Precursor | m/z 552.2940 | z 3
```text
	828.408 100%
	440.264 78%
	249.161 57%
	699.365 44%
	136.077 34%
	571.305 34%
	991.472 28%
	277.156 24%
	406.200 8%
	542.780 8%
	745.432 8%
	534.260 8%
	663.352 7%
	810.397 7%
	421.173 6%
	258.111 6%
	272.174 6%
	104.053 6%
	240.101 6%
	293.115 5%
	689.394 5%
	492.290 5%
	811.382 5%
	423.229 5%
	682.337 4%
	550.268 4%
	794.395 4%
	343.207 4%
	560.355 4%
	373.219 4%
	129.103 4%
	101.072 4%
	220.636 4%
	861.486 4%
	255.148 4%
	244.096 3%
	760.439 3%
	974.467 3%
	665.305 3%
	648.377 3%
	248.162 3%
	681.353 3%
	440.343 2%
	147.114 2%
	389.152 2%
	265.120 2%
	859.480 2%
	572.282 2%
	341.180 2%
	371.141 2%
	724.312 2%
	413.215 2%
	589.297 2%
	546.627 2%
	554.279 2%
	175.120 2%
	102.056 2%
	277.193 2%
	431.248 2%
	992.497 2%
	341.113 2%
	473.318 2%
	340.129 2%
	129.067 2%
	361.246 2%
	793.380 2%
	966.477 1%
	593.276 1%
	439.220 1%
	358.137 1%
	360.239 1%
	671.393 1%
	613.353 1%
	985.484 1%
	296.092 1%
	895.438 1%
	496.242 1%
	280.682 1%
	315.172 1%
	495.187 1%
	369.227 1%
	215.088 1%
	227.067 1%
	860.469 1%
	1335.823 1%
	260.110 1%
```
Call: RTYEIMTAESIGRK
How sure: 0.98
Molecular formula: C70H119N21O23S
Error: +5.6 ppm
Intensity explained: 23%
Cleavages seen: 10 of 13
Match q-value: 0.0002
Precursor neutral mass: 1653.860 Da
Fragment assignments:
y12^2+ 699.365
immonium Y 136.077
b5 663.352
y5-NH3^2+ 272.174
immonium M 104.053
y6 689.394
b4 550.268
b6 794.395
y3-NH3 343.207
y5 560.355
y1-H2O 129.103
y8 861.486
y7 760.439
y1 147.114
parent-NH3^3+ 546.627
immonium E 102.056
y8^2+ 431.248
y4 473.318
b8 966.477
b7-H2O^2+ 439.220
y3 360.239
y6-H2O 671.393
b7 895.438
y5^2+ 280.682
Looks chimeric with: LYEQMPAPR, 2+, precursor 552.78. Ions: y1 175.120, b2 277.156, b3 406.200, y4 440.264, b4 534.260, y5 571.305, b5 665.305, y7 828.408, y8 991.472

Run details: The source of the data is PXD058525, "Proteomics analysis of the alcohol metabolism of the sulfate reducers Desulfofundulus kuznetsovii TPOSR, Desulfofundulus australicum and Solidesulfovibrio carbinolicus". Experimental condition: material: cells; genotype: wild type; treatment: electron donor: ethanol; dose: 20 mM; medium: sulfate basal medium with cobalt and vitamin B12; time: mid-exponential phase. Digestion enzyme: trypsin. Measured on Orbitrap Exploris 480 (HCD).